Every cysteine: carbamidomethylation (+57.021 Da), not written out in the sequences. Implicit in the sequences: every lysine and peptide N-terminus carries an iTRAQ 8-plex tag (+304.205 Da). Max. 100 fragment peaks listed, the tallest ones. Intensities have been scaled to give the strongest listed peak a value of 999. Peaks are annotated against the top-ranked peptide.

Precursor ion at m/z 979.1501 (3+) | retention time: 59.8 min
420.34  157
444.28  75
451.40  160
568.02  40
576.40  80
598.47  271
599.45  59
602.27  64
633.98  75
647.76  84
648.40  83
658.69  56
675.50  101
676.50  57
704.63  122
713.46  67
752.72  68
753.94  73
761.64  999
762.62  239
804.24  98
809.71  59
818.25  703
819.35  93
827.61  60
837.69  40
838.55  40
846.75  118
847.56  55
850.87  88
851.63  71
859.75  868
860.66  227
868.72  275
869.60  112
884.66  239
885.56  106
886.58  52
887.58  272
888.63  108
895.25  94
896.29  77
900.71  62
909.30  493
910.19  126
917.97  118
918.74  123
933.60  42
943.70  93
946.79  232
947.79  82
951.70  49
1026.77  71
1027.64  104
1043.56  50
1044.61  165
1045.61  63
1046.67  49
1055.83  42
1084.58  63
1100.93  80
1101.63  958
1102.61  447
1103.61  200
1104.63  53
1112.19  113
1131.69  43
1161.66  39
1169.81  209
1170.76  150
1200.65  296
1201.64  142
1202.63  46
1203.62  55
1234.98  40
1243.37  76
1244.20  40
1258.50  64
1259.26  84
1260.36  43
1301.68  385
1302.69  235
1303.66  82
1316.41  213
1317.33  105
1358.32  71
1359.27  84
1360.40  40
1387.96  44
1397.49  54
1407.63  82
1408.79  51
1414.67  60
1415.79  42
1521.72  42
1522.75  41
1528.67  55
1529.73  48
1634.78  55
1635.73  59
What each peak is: y1 at 451.40, y2 at 598.47, y3 at 713.46, y4 at 827.61, y5 at 884.66, y6 at 1044.61, y7 at 1101.63, y8 at 1200.65, y9 at 1301.68, b1 at 420.34, b2 at 576.40, b3 at 675.50, b5 at 887.58, b7 2+ at 568.02, b9 at 1407.63, b9 2+ at 704.63, b10 at 1521.72, b10 2+ at 761.64, b11 at 1634.78, b11 2+ at 818.25, b12 2+ at 868.72, b13 2+ at 917.97, b14 2+ at 946.79, b17 2+ at 1112.19, b18 2+ at 1169.81, b19 2+ at 1243.37, y6-NH3 at 1027.64, y7-NH3 at 1084.58, b12-H2O 2+ at 859.75, b13-H2O 2+ at 909.30, y2 13C at 599.45, b3 13C at 676.50, y5 13C at 885.56, b5 13C at 888.63, y6 13C at 1045.61, y7 13C at 1102.61, y8 13C at 1201.64, y9 13C at 1302.69, b9 13C at 1408.79, b10 13C at 1522.75, b11 13C at 1635.73
Call: DRVPDSCCINITVGCGNDFK - 0.99
Elemental formula: C108[13C]14H199N35[15N]2O40S3 | Mass error: +1.3 ppm | Intensity explained: 66% | Bond coverage: 16 of 19 | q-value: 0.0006

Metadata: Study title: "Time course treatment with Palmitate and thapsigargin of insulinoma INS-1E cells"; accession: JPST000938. Sample from Rattus rattus. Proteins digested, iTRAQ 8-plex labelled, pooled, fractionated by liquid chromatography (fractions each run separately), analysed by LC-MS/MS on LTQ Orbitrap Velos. Protein digestion was performed with trypsin. Spectra were acquired by CID fragmentation; the instrument was LTQ Orbitrap Velos. Fragments were measured at unit resolution, so match them within 0.5 m/z.